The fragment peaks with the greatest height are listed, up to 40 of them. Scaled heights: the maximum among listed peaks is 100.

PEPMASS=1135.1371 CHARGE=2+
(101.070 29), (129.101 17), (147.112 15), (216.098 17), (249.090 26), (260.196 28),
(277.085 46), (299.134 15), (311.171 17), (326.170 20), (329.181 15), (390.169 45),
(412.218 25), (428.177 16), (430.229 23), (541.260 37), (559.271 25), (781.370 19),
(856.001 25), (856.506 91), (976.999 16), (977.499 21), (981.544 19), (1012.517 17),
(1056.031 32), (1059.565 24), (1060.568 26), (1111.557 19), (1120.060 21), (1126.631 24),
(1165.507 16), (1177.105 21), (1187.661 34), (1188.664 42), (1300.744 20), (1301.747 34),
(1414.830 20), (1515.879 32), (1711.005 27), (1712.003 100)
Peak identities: 101.070 = imm(Q), 129.101 = y1-H2O, 147.112 = y1, 260.196 = y2, 311.171 = b3-H2O, 326.170 = int. EPV, 329.181 = b3, 412.218 = b4-H2O, 430.229 = b4, 541.260 = b5-H2O, 559.271 = b5, 856.001 = y15++, 1059.565 = y9, 1060.568 = y9 iso1, 1187.661 = y10, 1188.664 = y10 iso1, 1300.744 = y11, 1711.005 = y15
Top candidate: LSQTEPVTLIKDIENQTVLK
Match probability: 90%
Mods: none | Formula: C100H173N25O34 | Calculated monoisotopic mass: 2268.2577 Da | Precursor error: +0.9 ppm | Backbone bonds with an ion: 8 of 19 | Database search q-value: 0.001 | Protein: Titin (TTN, Q8WZ42) | Species: Homo sapiens | Stretches of unproven order: L1-Q3, P6-L9, D12-V18

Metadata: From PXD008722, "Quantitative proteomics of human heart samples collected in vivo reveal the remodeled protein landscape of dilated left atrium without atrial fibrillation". Origin (species): Homo sapiens. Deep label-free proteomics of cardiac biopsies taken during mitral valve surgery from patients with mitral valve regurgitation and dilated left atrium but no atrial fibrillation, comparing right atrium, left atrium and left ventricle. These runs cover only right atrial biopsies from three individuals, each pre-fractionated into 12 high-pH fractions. Sample conditions: material: right atrium biopsy; clinical group: mitral valve regurgitation; fraction: 12. Proteins were cut into peptides with trypsin. Note that the data were acquired on Q Exactive with HCD fragmentation.